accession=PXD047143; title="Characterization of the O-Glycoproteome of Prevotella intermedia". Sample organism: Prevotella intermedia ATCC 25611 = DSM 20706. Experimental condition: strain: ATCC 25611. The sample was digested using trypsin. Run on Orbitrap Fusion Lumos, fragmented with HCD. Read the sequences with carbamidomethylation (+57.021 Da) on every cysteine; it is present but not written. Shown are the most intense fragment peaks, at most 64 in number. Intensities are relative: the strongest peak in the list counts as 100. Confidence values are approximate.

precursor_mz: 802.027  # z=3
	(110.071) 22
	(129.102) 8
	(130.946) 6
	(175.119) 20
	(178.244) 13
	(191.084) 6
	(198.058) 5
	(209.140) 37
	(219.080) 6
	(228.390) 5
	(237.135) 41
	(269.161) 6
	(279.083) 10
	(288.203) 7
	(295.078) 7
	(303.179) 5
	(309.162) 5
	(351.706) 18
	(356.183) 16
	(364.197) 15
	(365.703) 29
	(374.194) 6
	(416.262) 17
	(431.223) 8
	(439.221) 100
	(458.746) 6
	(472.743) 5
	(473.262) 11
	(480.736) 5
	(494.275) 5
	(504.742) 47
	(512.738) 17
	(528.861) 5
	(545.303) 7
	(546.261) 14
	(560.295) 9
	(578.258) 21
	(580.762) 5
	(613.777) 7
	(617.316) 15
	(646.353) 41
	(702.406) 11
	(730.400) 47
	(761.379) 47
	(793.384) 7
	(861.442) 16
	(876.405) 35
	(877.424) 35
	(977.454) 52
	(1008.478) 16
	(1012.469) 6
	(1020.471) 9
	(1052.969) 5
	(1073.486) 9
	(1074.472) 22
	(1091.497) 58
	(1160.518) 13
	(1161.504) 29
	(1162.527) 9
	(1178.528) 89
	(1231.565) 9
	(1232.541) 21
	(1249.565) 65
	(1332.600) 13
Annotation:
175.119 y1
288.203 y2
416.262 y3
545.303 y4
646.353 y5
761.379 y6
876.405 y7
977.454 y8
1091.497 y9
1178.528 y10
1249.565 y11
237.135 b2
374.194 b3
473.262 b4
560.295 b5
617.316 b6
309.162 b6 2+
730.400 b7
365.703 b7 2+
439.221 b8 2+
1008.478 b9
504.742 b9 2+
578.258 b10 2+
613.777 b11 2+
1073.486 y9-H2O
1074.472 y9-NH3
1160.518 y10-H2O
1161.504 y10-NH3
580.762 y10-H2O 2+
1231.565 y11-H2O
1232.541 y11-NH3
1332.600 y12-CH4SO
356.183 b3-H2O
209.140 a2
702.406 a7
191.084 M(ox)A-CO internal
219.080 M(ox)A internal
279.083 M(ox)M internal
110.071 imm(H)
Possible identities:
1. HVHVSGLM(ox)MM(ox)ASNTDDTEQIR (45%)
2. HVHVSGLMM(ox)M(ox)ASNTDDTEQIR (45%)
3. HVHVSGLM(ox)M(ox)MASNTDDTEQIR (5%)
The doubt is over which residue is modified.